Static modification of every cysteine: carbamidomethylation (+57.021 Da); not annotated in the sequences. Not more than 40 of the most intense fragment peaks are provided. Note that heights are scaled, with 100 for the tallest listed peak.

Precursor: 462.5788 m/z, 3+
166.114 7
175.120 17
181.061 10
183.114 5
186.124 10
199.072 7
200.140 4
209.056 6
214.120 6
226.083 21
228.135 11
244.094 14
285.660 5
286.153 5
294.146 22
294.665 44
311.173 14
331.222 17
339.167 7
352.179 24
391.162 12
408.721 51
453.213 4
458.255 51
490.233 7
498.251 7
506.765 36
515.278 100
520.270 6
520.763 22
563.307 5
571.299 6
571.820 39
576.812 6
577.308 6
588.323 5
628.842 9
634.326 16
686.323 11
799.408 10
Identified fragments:
175.120	y_1 +R
331.222	y_2 +R
166.114	y_2²⁺
588.323	y_4 +QE
294.665	y_4²⁺
352.179	y_5²⁺ +D
408.721	y_6²⁺ +L
458.255	y_7²⁺ +V
515.278	y_8²⁺ +N
571.820	y_9²⁺ +I
628.842	y_10²⁺ +N
244.094	b_2 +EN
571.299	y_4-NH3
285.660	y_4-H2O²⁺
286.153	y_4-NH3²⁺
686.323	y_5-NH3
799.408	y_6-NH3
506.765	y_8-NH3²⁺
563.307	y_9-NH3²⁺
226.083	b_2-H2O
339.167	b_3-H2O
453.213	b_4-H2O
186.124	int(NV-CO)
200.140	int(NI-CO)
214.120	int(NV)
228.135	int(NI)
Best candidate: ENINVLDQERR - very strong
Chemical formula: C56H96N20O21
Protein's organism: Homo sapiens
Precursor neutral mass: 1384.715 Da
Residues the ladder does not order: Q8-E9

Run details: The sample is from Homo sapiens. Digestion protease: trypsin. The spectra were recorded with HCD fragmentation.